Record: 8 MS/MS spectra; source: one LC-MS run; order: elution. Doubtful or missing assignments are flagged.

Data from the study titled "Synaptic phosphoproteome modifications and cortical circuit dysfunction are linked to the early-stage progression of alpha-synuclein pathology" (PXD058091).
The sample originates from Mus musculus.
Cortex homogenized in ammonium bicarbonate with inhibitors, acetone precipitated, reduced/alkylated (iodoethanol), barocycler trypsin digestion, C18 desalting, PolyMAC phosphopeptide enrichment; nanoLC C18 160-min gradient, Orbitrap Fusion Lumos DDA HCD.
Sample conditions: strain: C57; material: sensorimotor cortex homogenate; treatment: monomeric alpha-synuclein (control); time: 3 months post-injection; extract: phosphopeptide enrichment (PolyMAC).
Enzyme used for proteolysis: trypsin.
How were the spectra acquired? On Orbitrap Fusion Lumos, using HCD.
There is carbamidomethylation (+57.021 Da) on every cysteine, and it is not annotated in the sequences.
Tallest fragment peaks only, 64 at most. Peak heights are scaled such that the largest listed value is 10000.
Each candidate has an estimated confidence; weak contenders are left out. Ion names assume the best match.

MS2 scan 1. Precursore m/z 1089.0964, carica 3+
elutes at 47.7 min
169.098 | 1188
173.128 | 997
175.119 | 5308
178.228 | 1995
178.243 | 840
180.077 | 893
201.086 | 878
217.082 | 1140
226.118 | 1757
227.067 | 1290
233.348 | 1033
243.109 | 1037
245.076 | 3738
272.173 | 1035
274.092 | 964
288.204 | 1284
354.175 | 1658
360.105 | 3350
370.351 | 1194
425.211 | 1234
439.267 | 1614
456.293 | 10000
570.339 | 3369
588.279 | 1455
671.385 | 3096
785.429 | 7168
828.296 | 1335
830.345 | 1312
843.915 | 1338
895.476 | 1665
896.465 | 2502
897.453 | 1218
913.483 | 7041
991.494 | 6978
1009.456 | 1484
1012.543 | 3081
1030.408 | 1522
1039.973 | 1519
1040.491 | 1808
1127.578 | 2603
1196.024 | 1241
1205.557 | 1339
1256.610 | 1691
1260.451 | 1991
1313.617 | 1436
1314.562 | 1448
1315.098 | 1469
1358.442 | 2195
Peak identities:
ion	m/z
b2	169.098
y1	175.119
internal-ED-CO	217.082
internal-PQ	226.118
internal-ED-H2O	227.067
internal-QN	243.109
internal-ED	245.076
y2	288.204
internal-PQQ	354.175
internal-DED	360.105
b4	425.211
y4-NH3	439.267
y4	456.293
y5	570.339
b5	588.279
y6	671.385
y7	785.429
y8-H2O	895.476
y8-NH3	896.465
y8	913.483
y9	1012.543
b9-H3PO4	1030.408
y10	1127.578
y11	1256.610
b11-H3PO4	1260.451
b11	1358.442
Proposed sequence: APQQYS(+79.97)EDEDDYEDEDEDVQNTNPAIR
Certainty: 95%
Modified residues: phosphorylation on S6; Calculated monoisotopic mass: 3264.2528 Da; Error: +4.5 ppm

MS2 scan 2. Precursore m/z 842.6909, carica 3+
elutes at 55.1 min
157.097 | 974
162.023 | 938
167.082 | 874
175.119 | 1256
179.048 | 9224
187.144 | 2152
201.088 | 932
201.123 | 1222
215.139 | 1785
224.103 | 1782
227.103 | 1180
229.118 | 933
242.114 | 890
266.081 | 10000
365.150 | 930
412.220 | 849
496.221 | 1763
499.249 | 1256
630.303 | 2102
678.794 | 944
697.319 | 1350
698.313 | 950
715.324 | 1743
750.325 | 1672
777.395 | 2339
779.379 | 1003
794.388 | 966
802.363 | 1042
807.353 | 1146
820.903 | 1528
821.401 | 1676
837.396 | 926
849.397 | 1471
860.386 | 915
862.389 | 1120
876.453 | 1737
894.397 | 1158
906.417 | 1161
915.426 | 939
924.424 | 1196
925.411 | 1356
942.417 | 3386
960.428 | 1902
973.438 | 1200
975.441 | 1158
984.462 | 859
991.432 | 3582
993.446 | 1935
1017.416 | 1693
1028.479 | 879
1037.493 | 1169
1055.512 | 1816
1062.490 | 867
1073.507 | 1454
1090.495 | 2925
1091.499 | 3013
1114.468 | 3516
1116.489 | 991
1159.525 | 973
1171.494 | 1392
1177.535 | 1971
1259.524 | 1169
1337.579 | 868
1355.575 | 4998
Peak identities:
ion	m/z
y1	179.048
a2	187.144
internal-EV-CO	201.123
b2	215.139
internal-PSG-H2O	224.103
internal-EV	229.118
internal-PSG	242.114
y2	266.081
y3	365.150
b4-H3PO4	412.220
b5-H3PO4	499.249
b7-H3PO4	715.324
b8-H3PO4	802.363
b19-H2O^2	942.417
b10-H3PO4	960.428
y9	1017.416
b11-H3PO4	1073.507
y10	1114.468
b11	1171.494
b13	1355.575
Proposed sequence: TLS(+79.97)QSSESGTLPSGPPGHTMEVSC
Certainty: 45%
Other candidates: TLSQS(+79.97)SESGTLPSGPPGHTMEVSC, 30%; TLSQSS(+79.97)ESGTLPSGPPGHTMEVSC, 10%; TLSQSSES(+79.97)GTLPSGPPGHTMEVSC, 5%

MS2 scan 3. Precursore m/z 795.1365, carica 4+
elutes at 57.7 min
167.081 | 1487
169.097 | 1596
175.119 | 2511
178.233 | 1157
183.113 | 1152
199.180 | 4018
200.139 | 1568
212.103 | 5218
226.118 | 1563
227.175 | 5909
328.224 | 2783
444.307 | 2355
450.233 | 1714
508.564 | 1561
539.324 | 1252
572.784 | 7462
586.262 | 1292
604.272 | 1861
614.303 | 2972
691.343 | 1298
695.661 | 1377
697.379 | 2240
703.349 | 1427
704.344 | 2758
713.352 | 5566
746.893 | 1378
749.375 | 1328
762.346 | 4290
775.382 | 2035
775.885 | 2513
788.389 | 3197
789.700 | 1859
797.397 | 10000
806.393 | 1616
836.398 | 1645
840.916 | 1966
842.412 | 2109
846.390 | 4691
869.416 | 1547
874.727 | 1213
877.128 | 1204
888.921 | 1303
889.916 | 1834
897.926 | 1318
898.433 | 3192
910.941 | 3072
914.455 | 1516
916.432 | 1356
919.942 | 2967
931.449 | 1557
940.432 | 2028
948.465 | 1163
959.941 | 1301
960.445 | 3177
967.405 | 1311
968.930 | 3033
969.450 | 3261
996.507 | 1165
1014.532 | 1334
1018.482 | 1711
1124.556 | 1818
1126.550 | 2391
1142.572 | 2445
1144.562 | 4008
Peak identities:
ion	m/z
internal-PA	169.097
y1	175.119
a2	199.180
internal-PN	212.103
b2	227.175
b3	328.224
y3	444.307
y12^3	508.564
b5	539.324
y9^2	572.784
internal-PNPGYG	586.262
internal-PGYGTQ	604.272
y10-H3PO4^2	614.303
y12-H3PO4^2	713.352
y12^2	762.346
y14-H3PO4^2	797.397
y15-H3PO4^2	840.916
y14^2	846.390
y15^2	889.916
y17-H3PO4^2	919.942
y16^2	940.432
y17-H2O^2	959.941
y17^2	968.930
b10-H2O	996.507
b10	1014.532
y18^2	1018.482
b11-H2O	1124.556
y9-H2O	1126.550
b11	1142.572
y9	1144.562
Proposed sequence: LLTPNPGYGTQVGTSPAPTT(+79.97)PTEEEDLRR
Certainty: 95%
Modified residues: phosphorylation on T20; Calculated monoisotopic mass: 3176.5027 Da; Error: +4.5 ppm

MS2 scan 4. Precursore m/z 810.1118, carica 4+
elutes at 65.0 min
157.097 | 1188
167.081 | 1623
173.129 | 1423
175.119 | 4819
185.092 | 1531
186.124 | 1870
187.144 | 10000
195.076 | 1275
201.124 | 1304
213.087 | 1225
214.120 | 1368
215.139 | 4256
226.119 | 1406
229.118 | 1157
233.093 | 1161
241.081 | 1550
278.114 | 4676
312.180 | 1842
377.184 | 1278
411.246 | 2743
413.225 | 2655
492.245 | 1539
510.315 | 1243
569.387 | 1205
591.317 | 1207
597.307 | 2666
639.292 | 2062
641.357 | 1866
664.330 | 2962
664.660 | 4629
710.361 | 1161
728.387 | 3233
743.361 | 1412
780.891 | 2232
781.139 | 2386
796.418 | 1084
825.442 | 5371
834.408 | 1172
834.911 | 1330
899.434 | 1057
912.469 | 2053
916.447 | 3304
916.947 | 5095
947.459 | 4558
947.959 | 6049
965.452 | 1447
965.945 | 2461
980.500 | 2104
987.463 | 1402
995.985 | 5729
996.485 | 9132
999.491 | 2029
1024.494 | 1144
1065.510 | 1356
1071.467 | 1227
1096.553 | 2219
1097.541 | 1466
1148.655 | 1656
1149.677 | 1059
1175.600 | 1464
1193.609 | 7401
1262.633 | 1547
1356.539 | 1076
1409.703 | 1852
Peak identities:
ion	m/z
internal-PS-CO	157.097
internal-PS-H2O	167.081
y1	175.119
internal-PS	185.092
internal-NV-CO	186.124
a2	187.144
internal-VE-CO	201.124
internal-NV	214.120
b2	215.139
internal-VE	229.118
internal-YN	278.114
y2	312.180
internal-YNV	377.184
y3	411.246
y7^2	413.225
b4	492.245
y4	510.315
b5	591.317
y11^2	597.307
y5	641.357
y6	728.387
y7	825.442
y8	912.469
y17-H3PO4^2	916.447
y17-H3PO4^2 13C	916.947
y9	999.491
y10	1096.553
y11-H2O	1175.600
y11	1193.609
y12-H3PO4	1262.633
y13-H3PO4	1409.703
Proposed sequence: TLYNVEEEDNTPSTHFS(+79.97)PPSSPSMVVHR
Certainty: 98%
Modified residues: phosphorylation on S17; Calculated monoisotopic mass: 3236.4122 Da; Error: +1.8 ppm

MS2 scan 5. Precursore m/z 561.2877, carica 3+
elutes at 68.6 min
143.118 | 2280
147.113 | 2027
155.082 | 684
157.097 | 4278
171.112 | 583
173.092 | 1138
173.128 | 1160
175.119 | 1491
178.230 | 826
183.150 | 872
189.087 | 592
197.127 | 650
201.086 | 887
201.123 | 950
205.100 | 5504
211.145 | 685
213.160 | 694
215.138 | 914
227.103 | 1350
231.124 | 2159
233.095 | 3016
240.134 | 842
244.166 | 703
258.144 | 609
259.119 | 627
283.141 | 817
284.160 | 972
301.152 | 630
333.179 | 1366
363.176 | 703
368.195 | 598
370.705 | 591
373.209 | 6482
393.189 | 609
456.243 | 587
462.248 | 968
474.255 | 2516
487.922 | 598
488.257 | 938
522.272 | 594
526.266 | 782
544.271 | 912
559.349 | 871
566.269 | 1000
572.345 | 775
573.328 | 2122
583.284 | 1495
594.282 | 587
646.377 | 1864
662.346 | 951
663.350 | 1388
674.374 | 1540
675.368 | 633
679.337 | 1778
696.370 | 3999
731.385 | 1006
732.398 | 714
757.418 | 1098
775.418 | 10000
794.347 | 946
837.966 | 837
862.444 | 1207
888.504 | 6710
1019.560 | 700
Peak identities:
ion	m/z
a2	143.118
y1	147.113
b2	171.112
internal-TV-CO	173.128
internal-IT-H2O	197.127
internal-TV	201.123
internal-IT	215.138
internal-PE	227.103
b3-H3PO4	240.134
y2-H2O	258.144
b4-H3PO4	368.195
y3	373.209
y4-H2O	456.243
y4	474.255
y5	573.328
b6-H3PO4	583.284
y6	674.374
b7-H3PO4	696.370
y7-H2O	757.418
y7	775.418
b7	794.347
y8	888.504
Proposed sequence: GIS(+79.97)QTNLITTVTPEK
Certainty: 85%
Other candidates: GISQT(+79.97)NLITTVTPEK, 15%
Modified residues: phosphorylation on S3; Calculated monoisotopic mass: 1680.8335 Da; Error: +4.6 ppm

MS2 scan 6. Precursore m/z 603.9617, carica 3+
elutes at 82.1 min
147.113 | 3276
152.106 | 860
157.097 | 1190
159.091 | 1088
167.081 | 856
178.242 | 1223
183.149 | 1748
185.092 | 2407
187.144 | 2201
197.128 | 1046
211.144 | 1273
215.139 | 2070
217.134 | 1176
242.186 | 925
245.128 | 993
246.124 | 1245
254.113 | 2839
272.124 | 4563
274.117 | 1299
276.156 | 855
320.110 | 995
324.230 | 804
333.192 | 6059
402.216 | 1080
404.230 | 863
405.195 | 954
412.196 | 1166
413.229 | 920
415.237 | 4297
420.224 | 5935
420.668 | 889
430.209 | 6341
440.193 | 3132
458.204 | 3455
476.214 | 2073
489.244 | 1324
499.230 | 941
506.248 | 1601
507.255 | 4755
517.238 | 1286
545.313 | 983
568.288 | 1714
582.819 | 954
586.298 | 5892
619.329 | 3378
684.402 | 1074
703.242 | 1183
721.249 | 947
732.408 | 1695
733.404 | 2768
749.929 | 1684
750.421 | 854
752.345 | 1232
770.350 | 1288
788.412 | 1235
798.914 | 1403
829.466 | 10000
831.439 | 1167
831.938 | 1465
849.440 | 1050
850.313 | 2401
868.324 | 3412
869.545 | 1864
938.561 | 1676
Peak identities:
ion	m/z
y1	147.113
y2	276.156
internal-IPL	324.230
y3	405.195
y7^2	415.237
y4	506.248
y9^2	545.313
y5	619.329
b6-H2O	703.242
b6	721.249
y6	732.408
b7-H3PO4	770.350
y7	829.466
b7-H2O	850.313
b7	868.324
Proposed sequence: LSHS(+79.97)DTFIPLLTEEK
Certainty: 60%
Other candidates: LS(+79.97)HSDTFIPLLTEEK, 35%

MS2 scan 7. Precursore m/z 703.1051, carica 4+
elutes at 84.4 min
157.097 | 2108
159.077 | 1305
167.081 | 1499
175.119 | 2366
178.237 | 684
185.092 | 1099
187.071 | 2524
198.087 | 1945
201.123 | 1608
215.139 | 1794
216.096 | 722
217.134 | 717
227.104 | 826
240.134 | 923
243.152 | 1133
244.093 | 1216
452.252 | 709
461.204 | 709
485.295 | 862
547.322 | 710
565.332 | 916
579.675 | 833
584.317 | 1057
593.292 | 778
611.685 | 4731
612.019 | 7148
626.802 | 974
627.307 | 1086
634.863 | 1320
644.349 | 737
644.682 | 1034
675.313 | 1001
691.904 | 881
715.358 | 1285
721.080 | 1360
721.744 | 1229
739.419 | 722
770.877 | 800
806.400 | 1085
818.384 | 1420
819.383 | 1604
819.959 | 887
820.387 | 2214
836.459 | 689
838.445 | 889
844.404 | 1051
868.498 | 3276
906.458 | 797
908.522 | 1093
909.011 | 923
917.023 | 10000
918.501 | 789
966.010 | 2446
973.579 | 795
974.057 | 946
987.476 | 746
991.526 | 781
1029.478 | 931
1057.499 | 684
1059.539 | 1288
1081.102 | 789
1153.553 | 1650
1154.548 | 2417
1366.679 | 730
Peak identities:
ion	m/z
a2	159.077
y1	175.119
b2	187.071
a3	216.096
y4^2	243.152
b3	244.093
internal-PPEK	452.252
y4	485.295
internal-PPEKL	565.332
y10-NH3^2	626.802
y10-NH3^2 13C	627.307
y11-H3PO4^2	634.863
y16^3	644.349
y16^3 13C	644.682
b16^2	770.877
y14-H3PO4^2	819.959
y15-H3PO4^2	868.498
y16-H3PO4^2	917.023
y16^2	966.010
y20-H3PO4^2	1081.102
b22-NH3^2	1154.548
y11	1366.679
Proposed sequence: ADGSGYGSALPPEKLPYLVELS(+79.97)PGRR
Certainty: 90%
Modified residues: phosphorylation on S22; Calculated monoisotopic mass: 2808.3848 Da; Error: +2.3 ppm

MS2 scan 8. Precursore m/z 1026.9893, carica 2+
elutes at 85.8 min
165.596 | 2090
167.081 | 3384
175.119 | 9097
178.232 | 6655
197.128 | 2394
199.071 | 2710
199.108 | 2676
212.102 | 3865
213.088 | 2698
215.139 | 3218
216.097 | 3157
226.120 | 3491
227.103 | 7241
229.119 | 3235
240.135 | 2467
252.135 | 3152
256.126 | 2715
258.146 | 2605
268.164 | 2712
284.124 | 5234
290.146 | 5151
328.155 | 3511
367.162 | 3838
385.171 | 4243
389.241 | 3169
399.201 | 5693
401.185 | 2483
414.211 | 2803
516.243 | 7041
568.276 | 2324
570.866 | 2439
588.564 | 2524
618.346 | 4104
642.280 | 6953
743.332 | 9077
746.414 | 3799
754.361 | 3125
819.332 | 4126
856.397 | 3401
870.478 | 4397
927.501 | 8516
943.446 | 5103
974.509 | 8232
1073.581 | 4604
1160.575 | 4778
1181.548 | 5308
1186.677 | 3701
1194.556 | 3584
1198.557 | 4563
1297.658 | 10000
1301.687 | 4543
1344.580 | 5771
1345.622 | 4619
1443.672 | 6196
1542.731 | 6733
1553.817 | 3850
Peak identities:
ion	m/z
a3	256.126
y2-H2O	258.146
b3	284.124
b4-H2O	367.162
b4	385.171
y3	389.241
y5	618.346
y6	746.414
y8	974.509
y9	1073.581
y10	1186.677
y11	1301.687
Proposed sequence: GPETSS(+79.97)LDLVDIQTQLEK
Certainty: 50%
Other candidates: GPETS(+79.97)SLDLVDIQTQLEK, 40%